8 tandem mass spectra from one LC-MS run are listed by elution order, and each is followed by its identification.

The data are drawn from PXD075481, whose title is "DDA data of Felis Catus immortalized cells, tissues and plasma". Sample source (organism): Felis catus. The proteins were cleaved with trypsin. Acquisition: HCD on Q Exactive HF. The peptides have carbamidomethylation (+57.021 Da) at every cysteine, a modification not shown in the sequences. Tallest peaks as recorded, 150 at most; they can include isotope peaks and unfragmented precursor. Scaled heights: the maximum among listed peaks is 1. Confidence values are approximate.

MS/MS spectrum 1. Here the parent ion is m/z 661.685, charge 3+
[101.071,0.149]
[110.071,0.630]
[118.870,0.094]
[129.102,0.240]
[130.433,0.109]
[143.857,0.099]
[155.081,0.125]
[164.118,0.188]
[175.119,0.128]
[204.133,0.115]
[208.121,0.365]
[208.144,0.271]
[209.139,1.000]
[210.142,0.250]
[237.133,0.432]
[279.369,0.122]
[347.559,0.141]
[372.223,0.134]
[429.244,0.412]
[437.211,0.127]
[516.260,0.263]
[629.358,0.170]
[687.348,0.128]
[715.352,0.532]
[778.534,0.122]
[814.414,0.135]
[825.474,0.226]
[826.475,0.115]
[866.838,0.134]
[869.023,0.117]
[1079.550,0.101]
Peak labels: 204.13 = y2 +GK, 372.22 = y4 +PA, 429.24 = y5 +G, 629.36 = y7 +SI, 825.47 = y9 +PV, 516.26 = b4, 715.35 = b6 +AQ, 814.41 = b7 +V, 129.10 = y1-H2O, 101.07 = imm Q, 826.48 = y9 13C
Possible sequences:
1. RMLDAQVQTDPVSIGPAGK	highly likely, 90%

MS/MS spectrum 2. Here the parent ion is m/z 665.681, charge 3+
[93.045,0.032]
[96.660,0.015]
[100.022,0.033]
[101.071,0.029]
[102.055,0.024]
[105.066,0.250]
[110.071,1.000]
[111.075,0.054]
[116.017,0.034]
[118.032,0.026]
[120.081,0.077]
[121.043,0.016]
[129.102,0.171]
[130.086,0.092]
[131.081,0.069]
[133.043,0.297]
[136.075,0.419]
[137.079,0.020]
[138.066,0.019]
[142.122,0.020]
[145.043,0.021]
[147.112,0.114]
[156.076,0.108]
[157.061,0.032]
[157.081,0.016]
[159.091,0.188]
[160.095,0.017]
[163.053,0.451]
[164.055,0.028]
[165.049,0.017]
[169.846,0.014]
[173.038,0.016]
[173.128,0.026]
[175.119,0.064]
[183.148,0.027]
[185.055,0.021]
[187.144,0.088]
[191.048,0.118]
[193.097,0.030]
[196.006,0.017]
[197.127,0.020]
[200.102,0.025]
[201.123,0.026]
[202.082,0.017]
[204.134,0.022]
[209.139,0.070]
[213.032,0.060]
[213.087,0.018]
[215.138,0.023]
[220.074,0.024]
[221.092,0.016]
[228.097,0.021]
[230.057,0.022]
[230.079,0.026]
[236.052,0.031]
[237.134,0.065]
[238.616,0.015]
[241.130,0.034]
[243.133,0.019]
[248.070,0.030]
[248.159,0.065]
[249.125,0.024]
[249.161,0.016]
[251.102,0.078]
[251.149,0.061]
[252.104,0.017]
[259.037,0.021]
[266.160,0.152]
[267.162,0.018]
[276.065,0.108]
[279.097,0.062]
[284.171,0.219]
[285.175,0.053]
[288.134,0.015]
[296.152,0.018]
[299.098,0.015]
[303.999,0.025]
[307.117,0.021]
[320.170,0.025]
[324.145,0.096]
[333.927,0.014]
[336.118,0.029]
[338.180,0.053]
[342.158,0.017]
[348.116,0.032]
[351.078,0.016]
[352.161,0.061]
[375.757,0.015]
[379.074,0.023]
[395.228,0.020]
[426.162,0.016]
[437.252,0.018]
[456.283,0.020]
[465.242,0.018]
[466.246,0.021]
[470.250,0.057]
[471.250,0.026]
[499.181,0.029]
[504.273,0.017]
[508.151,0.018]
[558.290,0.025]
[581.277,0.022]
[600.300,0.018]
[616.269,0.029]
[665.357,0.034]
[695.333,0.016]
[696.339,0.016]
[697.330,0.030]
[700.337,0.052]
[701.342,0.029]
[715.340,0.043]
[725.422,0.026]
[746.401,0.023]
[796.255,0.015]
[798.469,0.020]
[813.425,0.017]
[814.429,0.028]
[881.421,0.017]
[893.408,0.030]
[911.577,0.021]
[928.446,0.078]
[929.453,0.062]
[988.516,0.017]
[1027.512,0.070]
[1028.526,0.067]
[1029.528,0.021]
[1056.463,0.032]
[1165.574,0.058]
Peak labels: 147.11 = y1 +K, 248.16 = y2 +T, 395.23 = y3 +F, 558.29 = y4 +Y, 893.41 = y7 +GYD, 1056.46 = y8 +Y, 725.42 = b6, 129.10 = y1-H2O, 130.09 = y1-NH3, 241.13 = b2-NH3, 102.06 = imm E, 120.08 = imm F, 136.08 = imm Y, 137.08 = imm Y 13C, 249.16 = y2 13C
Possible sequences:
1. TRKPLETLYGYDYFTK	almost certain, 99%

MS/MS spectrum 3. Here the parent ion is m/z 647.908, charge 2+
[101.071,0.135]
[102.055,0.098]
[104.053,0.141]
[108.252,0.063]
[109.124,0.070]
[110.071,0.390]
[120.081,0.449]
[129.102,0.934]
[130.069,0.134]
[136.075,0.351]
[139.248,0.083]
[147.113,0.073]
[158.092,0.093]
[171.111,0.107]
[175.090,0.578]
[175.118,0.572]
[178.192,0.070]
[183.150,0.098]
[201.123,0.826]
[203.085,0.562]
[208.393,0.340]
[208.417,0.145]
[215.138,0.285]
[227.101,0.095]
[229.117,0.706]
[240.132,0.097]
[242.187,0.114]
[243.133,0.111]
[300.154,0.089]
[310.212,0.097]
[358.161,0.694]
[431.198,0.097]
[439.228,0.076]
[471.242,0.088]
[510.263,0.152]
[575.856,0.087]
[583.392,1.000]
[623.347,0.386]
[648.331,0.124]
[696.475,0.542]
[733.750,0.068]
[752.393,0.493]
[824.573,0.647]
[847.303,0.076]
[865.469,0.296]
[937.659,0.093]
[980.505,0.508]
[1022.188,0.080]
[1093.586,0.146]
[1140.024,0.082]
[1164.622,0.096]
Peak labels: 175.12 = y1 +R, 583.39 = y5, 696.48 = y6 +I, 824.57 = y7 +K, 937.66 = y8 +I, 229.12 = b2 +DL, 358.16 = b3 +E, 471.24 = b4 +I, 158.09 = y1-NH3, 201.12 = a2, 310.21 = int. PIV, 102.06 = imm E
Possible sequences:
1. DLEIKIPIVVR	almost certain, 99%

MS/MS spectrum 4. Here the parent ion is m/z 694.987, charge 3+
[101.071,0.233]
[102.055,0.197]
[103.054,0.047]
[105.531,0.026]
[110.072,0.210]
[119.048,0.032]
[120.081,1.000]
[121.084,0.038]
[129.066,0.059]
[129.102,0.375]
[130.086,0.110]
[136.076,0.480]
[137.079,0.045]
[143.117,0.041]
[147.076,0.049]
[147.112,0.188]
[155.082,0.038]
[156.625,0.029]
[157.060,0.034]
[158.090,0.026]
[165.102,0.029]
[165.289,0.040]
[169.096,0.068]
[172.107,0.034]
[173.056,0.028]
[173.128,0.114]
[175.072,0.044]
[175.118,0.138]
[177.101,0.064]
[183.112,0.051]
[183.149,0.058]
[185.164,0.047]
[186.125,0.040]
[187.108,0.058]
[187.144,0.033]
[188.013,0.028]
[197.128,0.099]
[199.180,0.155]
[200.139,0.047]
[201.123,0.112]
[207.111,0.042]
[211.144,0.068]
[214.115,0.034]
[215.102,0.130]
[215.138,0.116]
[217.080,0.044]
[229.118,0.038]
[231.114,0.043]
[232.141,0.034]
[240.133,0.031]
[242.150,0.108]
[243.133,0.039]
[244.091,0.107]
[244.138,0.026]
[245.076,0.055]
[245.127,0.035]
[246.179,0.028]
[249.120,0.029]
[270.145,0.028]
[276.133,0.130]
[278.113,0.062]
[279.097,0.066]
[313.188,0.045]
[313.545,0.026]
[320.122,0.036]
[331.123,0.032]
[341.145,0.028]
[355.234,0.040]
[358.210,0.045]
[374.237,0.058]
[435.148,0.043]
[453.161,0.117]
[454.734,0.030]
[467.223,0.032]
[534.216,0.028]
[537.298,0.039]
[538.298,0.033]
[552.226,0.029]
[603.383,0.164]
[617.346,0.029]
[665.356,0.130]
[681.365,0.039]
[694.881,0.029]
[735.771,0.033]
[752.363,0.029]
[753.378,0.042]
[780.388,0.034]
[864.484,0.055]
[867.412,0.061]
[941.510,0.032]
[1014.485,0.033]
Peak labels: 147.11 = y1 +K, 374.24 = y3 +NI, 537.30 = y4 +Y, 665.36 = y6 +GA, 780.39 = y7 +D, 867.41 = y8 +S, 1014.49 = y9 +F, 175.07 = b2 +SS, 453.16 = b4 +YD, 552.23 = b5 +V, 129.10 = y1-H2O, 130.09 = y1-NH3, 157.06 = b2-H2O, 320.12 = b3-H2O, 435.15 = b4-H2O, 534.22 = b5-H2O, 147.08 = a2, 244.09 = int. DGA, 331.12 = int. SDGA, 101.07 = imm Q, 102.06 = imm E, 120.08 = imm F, 136.08 = imm Y, 121.08 = imm F 13C, 137.08 = imm Y 13C
Possible sequences:
1. SSYDVFQLEFSDGAYNIK	almost certain, 99%

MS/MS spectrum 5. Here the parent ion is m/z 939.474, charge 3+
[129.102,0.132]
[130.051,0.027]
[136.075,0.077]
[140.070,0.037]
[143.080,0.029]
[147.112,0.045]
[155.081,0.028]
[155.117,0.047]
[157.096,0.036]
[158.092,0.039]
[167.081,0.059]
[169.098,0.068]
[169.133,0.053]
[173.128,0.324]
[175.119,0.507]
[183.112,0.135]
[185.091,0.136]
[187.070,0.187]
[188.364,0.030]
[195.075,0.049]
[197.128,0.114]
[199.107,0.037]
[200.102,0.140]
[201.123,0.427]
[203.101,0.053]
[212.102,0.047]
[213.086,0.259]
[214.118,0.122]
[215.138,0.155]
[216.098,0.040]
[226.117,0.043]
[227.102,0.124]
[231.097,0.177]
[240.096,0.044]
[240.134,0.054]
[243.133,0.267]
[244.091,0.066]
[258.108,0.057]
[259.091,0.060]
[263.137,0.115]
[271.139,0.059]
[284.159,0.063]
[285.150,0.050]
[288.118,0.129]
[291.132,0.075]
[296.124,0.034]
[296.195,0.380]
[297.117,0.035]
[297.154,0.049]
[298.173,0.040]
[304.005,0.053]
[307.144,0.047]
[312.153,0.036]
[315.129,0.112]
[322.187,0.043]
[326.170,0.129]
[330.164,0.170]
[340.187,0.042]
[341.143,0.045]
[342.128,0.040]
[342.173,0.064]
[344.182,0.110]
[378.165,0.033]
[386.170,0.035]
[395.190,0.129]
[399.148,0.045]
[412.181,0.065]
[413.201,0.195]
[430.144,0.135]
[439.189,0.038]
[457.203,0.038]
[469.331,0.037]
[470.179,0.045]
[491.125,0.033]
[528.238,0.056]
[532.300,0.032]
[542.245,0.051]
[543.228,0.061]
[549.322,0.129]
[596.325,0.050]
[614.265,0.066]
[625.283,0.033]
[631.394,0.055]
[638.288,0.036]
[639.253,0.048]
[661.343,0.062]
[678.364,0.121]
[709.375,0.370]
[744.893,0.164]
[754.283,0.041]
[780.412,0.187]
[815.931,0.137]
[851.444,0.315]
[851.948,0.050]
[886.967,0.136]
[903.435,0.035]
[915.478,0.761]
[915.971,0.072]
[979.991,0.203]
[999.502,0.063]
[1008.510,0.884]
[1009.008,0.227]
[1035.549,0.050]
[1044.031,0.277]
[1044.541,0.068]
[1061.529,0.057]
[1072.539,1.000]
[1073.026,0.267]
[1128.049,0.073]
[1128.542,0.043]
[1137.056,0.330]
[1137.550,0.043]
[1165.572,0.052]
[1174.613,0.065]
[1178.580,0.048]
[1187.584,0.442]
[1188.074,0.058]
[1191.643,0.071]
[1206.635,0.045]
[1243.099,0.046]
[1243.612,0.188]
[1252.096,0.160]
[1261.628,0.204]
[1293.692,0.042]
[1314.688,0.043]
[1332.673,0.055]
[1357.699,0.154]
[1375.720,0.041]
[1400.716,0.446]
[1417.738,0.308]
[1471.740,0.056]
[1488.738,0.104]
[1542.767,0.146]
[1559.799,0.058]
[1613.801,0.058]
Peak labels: 175.12 = y1 +R, 549.32 = y4 +AFR, 678.36 = y5 +E, 1191.64 = y10, 596.33 = y10++, 1417.74 = y12 +PE, 709.38 = y12++, 744.89 = y13++ +A, 1559.80 = y14 +A, 780.41 = y14++, 815.93 = y15++ +A, 851.44 = y16++ +A, 886.97 = y17++ +A, 915.48 = y18++ +G, 979.99 = y19++ +E, 1008.51 = y20++ +G, 1044.03 = y21++ +A, 1072.54 = y22++ +G, 1137.06 = y23++ +E, 1187.58 = y24++ +T, 1252.10 = y25++ +E, 201.12 = b2 +LS, 158.09 = y1-NH3, 532.30 = y4-NH3, 661.34 = y5-NH3, 1061.53 = y9-NH3, 1174.61 = y10-NH3, 1400.72 = y12-NH3, 1471.74 = y13-NH3, 999.50 = y20-H2O++, 1128.05 = y23-H2O++, 1178.58 = y24-H2O++, 1243.10 = y25-H2O++, 183.11 = b2-H2O, 296.20 = b3-H2O, 173.13 = a2, 143.08 = int. AA, 169.10 = int. AP, 187.07 = int. EG, 199.11 = int. PE-CO, 200.10 = int. GAA, 203.10 = int. ET-CO, 213.09 = int. ET-H2O, 214.12 = int. AAA, 215.14 = int. LE-CO, 227.10 = int. PE, 231.10 = int. ET, 240.10 = int. EGA-H2O, 240.13 = int. AAP, 243.13 = int. LE, 244.09 = int. GEG, 258.11 = int. EGA, 259.09 = int. EE, 271.14 = int. GAAA, 288.12 = int. TEG, 312.15 = int. SLE-H2O, 315.13 = int. EGAG, 326.17 = int. LET-H2O, 330.16 = int. SLE, 340.19 = int. PEL, 344.18 = int. LET, 851.95 = y16++ 13C, 1009.01 = y20++ 13C, 1044.54 = y21++ 13C, 1128.54 = y23-H2O++ 13C, 1137.55 = y23++ 13C
Possible sequences:
1. LSLETEGAGEGAAAAAPELSALEEAFRR	almost certain, 99%

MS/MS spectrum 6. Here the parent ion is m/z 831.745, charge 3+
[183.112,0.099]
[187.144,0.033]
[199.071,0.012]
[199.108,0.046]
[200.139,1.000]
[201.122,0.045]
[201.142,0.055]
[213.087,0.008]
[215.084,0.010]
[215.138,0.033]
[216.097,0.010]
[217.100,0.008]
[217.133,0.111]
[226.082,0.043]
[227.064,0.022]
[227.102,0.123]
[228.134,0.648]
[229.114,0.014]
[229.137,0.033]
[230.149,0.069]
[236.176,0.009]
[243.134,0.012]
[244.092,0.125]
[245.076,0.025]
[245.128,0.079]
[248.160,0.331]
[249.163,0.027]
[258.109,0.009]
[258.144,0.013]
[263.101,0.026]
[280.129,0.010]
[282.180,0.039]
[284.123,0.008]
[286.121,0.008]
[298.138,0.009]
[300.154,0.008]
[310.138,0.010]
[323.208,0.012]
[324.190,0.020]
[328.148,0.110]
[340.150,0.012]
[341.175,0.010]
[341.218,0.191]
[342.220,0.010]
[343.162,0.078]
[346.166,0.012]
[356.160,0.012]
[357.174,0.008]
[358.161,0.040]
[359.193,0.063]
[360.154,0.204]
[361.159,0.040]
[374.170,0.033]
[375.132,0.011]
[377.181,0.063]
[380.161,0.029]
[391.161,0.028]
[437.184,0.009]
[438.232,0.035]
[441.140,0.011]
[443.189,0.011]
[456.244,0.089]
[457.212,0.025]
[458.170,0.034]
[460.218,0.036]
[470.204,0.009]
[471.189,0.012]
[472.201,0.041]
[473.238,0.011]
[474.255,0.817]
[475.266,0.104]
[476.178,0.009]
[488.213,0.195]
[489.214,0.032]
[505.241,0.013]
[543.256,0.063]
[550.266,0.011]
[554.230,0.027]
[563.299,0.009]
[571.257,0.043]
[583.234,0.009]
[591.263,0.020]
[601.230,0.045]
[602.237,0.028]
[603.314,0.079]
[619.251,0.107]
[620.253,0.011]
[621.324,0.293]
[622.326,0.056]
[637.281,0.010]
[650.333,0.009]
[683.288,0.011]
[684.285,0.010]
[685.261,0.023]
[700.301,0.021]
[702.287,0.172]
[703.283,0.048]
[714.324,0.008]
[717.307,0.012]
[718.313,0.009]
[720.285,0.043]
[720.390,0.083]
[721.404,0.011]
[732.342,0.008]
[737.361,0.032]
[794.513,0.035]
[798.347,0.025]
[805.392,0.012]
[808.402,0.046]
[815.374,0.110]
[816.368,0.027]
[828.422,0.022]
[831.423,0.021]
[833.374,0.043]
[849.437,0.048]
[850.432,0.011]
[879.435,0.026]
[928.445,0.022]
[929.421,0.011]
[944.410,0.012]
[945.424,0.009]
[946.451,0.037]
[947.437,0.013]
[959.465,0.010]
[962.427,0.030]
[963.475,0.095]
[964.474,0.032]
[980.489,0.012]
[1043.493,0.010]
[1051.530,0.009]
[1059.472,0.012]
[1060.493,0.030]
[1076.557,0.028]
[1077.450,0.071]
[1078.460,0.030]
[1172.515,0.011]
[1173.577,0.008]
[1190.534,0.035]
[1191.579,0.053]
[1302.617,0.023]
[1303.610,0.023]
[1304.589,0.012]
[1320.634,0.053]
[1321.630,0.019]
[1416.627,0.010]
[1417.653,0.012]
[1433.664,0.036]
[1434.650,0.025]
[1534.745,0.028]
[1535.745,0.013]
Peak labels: 248.16 = y2 +TK, 474.26 = y4 +PE, 621.32 = y5 +F, 720.39 = y6 +V, 849.44 = y7 +E, 963.48 = y8 +N, 1076.56 = y9 +L, 1191.58 = y10 +D, 1320.63 = y11 +E, 1534.75 = y13 +TI, 228.13 = b2 +NI, 341.22 = b3 +I, 828.42 = b7, 959.47 = b8 +M, 1173.58 = b10 +TI, 1417.65 = b12 +ED, 230.15 = y2-H2O, 359.19 = y3-H2O, 456.24 = y4-H2O, 229.11 = y4-NH3++, 603.31 = y5-H2O, 946.45 = y8-NH3, 473.24 = y8-H2O++, 1303.61 = y11-NH3, 323.21 = b3-H2O, 324.19 = b3-NH3, 1043.49 = b9-NH3, 200.14 = a2, 187.14 = int. TI-CO, 199.11 = int. PE-CO, 215.14 = int. TI, 216.10 = int. DQ-CO, 217.13 = int. PF-CO, 227.06 = int. ED-H2O, 227.10 = int. PE, 243.13 = int. IE, 244.09 = int. DQ, 245.08 = int. ED, 245.13 = int. PF, 263.10 = int. FD, 310.14 = int. PET-H2O, 328.15 = int. PET, 340.15 = int. IED-H2O, 343.16 = int. DLN, 356.16 = int. FPE-H2O, 357.17 = int. LNE, 358.16 = int. IED, 360.15 = int. PFD, 374.17 = int. FPE, 375.13 = int. DQM, 391.16 = int. FDQ, 472.20 = int. EDLN, 476.18 = int. DQMT, 488.21 = int. PFDQ, 619.25 = int. PFDQM, 201.14 = a2 13C, 229.14 = b2 13C, 249.16 = y2 13C, 342.22 = b3 13C, 361.16 = int. PFD 13C, 489.21 = int. PFDQ 13C, 620.25 = int. PFDQM 13C, 622.33 = y5 13C, 964.47 = y8 13C, 1321.63 = y11 13C, 1535.75 = y13 13C
Possible sequences:
1. NIIPFDQMTIEDLNEVFPETK	almost certain, 99%

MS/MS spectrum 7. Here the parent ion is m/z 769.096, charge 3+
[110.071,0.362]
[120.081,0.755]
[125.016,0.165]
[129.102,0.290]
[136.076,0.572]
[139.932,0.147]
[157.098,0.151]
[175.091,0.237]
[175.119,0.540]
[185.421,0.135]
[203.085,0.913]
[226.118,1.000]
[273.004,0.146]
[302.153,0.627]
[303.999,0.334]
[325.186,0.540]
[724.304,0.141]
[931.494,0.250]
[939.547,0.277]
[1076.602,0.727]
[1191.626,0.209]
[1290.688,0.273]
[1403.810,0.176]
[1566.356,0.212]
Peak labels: 175.12 = y1 +R, 939.55 = y7, 1076.60 = y8 +H, 1191.63 = y9 +D, 1290.69 = y10 +V, 203.09 = b2 +MA, 302.15 = b3 +V, 175.09 = a2, 226.12 = int. PQ, 325.19 = int. PQV, 110.07 = imm H, 120.08 = imm F, 136.08 = imm Y
Possible sequences:
1. MAVLYPQVIVDHPFFFLIR	highly likely, 90%

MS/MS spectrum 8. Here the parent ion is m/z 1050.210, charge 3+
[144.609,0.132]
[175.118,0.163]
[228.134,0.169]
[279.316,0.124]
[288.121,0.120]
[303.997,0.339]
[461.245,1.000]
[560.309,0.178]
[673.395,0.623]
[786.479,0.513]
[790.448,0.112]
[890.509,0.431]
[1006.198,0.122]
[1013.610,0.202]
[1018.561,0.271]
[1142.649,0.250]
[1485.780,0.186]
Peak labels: 175.12 = y1 +R, 461.25 = y5, 560.31 = y6 +V, 673.40 = y7 +L, 786.48 = y8 +I, 1013.61 = y10 +QV, 1142.65 = y11 +E, 1485.78 = y14 +DEV, 890.51 = b9, 1018.56 = b10 +Q, 228.13 = int. VQ
Possible sequences:
1. VPGPVQQALQSAEMNLDEVEQVILVGGATR	highly likely, 90%